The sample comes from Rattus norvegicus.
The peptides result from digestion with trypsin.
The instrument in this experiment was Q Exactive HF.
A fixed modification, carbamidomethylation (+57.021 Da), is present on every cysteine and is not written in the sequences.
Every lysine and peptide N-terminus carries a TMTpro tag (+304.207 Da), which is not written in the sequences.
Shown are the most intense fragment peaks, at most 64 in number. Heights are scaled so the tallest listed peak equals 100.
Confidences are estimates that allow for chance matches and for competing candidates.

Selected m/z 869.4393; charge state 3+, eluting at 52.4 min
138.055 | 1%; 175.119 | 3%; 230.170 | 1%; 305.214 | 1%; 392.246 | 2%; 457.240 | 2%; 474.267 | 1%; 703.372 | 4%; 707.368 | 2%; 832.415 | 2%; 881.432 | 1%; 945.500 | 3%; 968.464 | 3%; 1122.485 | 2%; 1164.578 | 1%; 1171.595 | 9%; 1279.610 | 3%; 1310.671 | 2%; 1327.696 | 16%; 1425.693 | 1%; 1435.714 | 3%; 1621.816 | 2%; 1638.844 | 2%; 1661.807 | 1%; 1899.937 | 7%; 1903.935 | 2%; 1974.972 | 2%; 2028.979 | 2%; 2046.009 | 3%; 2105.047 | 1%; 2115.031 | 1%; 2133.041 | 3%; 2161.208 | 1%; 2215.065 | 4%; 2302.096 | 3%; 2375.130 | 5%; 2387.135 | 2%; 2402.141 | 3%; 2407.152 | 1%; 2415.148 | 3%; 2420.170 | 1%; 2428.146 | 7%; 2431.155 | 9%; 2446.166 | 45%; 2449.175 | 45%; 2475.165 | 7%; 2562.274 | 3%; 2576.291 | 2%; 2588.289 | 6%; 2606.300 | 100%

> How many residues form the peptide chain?
21 amino acid residues.

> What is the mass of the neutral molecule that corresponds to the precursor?
2605.296 Da. Working: subtract the proton mass 1.00728 from the m/z, then multiply by 3.

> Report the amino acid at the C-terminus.
Arginine, written R.

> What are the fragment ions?
175.119 [y1]; 305.214 [whole tag]; 392.246 [b1]; 457.240 [y4-NH3]; 474.267 [y4]; 703.372 [y7]; 707.368 [b3]; 832.415 [y8]; 881.432 [b5]; 945.500 [y9]; 968.464 [b6]; 1164.578 [b8]; 1171.595 [y11]; 1279.610 [b9]; 1310.671 [y12-NH3]; 1327.696 [y12]; 1425.693 [y13-NH3]; 1435.714 [b10]; 1621.816 [y15-NH3]; 1638.844 [y15]; 1661.807 [b12]; 1899.937 [y18]; 1903.935 [b14]; 1974.972 [b15]; 2028.979 [y19]; 2046.009 [b16]; 2105.047 [a17]; 2115.031 [b17-H2O]; 2133.041 [b17]; 2215.065 [y20]; 2415.148 [b20-NH3]; 2606.300 [precursor]

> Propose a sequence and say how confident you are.
* SWESSSPVDRPELEAASPTTR (prob. 99%)

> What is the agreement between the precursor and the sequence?
The computed m/z is 869.4388; the error is therefore +0.6 ppm.